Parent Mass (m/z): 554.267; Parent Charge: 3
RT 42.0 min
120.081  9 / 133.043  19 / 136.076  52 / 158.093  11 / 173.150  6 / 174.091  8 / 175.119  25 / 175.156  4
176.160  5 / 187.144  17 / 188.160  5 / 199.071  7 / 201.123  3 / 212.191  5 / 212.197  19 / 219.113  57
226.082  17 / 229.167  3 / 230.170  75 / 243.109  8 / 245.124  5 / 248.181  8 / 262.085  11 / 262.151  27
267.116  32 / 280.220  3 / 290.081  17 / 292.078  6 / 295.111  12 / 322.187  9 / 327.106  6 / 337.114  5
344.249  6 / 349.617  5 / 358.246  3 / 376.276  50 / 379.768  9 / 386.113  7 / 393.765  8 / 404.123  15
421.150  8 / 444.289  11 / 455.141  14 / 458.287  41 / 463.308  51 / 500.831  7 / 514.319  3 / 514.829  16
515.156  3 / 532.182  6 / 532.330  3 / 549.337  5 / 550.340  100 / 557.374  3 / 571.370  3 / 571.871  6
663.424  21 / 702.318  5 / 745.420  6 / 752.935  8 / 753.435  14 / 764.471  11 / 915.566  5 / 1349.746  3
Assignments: 550.340 y3 | 230.170 cleaved tag | 136.076 imm. Y | 463.308 y2 | 376.276 y1 | 267.116 a2 | 663.424 y4 | 133.043 imm. C(cam) | 404.123 int C(cam)EN | 455.141 b3 | 295.111 b2 | 764.471 y5 | 386.113 int C(cam)EN-H2O | 532.182 int C(cam)ENQ | 532.330 y3-H2O
Leading candidate: YMC(cam)ENQATISSK(tmt)
Match confidence: 0.99
Other contenders: none
Mods: carbamidomethylation on C3 and a TMT 6/10/11-plex tag on K12; Molecular formula: C66[13C]4H114N17[15N]O24S2; Monoisotopic mass: 1659.7799 Da; Bonds covered: 7 of 11; From protein: Albumin (Alb, P07724); Observed mass: 1659.779 Da

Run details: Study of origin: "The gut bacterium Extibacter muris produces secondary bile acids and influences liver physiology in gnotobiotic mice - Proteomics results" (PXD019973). Sample organism: Mus musculus. Sample details: material: liver. Protein cleavage by trypsin. Run on Q Exactive HF.